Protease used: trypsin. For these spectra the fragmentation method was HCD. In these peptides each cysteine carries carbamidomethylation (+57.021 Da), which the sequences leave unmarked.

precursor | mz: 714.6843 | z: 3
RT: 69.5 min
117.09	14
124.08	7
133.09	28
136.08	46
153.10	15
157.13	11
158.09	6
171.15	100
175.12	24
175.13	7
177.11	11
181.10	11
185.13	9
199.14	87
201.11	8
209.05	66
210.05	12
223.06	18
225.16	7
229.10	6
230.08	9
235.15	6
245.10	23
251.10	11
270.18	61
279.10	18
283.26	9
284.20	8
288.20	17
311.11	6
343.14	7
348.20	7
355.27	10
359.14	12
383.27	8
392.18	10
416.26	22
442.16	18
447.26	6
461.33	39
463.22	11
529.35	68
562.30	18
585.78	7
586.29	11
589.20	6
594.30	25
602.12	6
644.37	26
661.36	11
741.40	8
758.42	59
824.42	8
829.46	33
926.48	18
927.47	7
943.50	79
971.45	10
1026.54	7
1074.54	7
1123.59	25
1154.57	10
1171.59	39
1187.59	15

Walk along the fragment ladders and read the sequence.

From precursor m/z 714.6843 and charge 3+, the neutral mass comes to 2141.031 Da.

The y series is read from the C-terminus and starts from water plus a proton (19.018):
y1 175.12: +156.10 = R
y2 288.20: +113.08 = L/I
y3 416.26: +128.06 = Q
y4 529.35: +113.09 = L/I
y5 644.37: +115.02 = D
y6 758.42: +114.05 = N
y7 829.46: +71.04 = A
y8 943.50: +114.04 = N
y9 1074.54: +131.04 = M
y10 1171.59: +97.05 = P
From the final y ion to the whole peptide (MH+): 970.45 = residues left unassigned

With a proton (1.007) as the starting point, the b ladder from the N-terminus reads:
b2 199.14: +198.13 = perhaps V + V
b3 270.18: +71.04 = A
b4 383.27: +113.09 = L/I
b6 661.36: +278.09 = a gap, perhaps D + Y, or F + M, or M + M(+15.99)
b7 824.42: +163.06 = Y
b8 971.45: +147.03 = M(+15.99)

The steps fix [198.13]AL[278.09]YM[Oxidation]PMNANDLQLR, where a mass stands for residues that they leave open. L is written for L/I.

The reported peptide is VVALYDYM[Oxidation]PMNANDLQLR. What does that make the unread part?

VV weighs 198.137, for the gap of 198.13.
YD weighs 278.090, for the gap of 278.09.
Whole peptide: calculated 2141.029 Da, measured 2141.031.

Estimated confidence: very high, 98%
Identified fragments: 171.15 -> a2, 199.14 -> b2, 943.50 -> y8, 529.35 -> y4, 270.18 -> b3, 758.42 -> y6, 136.08 -> Y immonium, 1171.59 -> y10, 829.46 -> y7, 644.37 -> y5, 175.12 -> y1, 245.10 -> int. M[Oxidation]P, 416.26 -> y3, 442.16 -> int. YDY, 926.48 -> y8-NH3, 279.10 -> int. YD, 288.20 -> y2, 463.22 -> int. ALYD, 251.10 -> int. YD-CO, 157.13 -> int. AL-CO, 661.36 -> b6, 586.29 -> y10^2, 355.27 -> a4, 392.18 -> int. LYD, 1154.57 -> y10-NH3, 971.45 -> b8, 185.13 -> int. AL, 383.27 -> b4, 824.42 -> b7, 201.11 -> int. PM-CO, 284.20 -> int. VAL, 741.40 -> y6-NH3, 343.14 -> int. PMN, 348.20 -> int. ALY, 1074.54 -> y9, 447.26 -> int. VALY, 589.20 -> int. YDYM[Oxidation], 158.09 -> y1-NH3, 229.10 -> int. PM, 311.11 -> int. YM[Oxidation]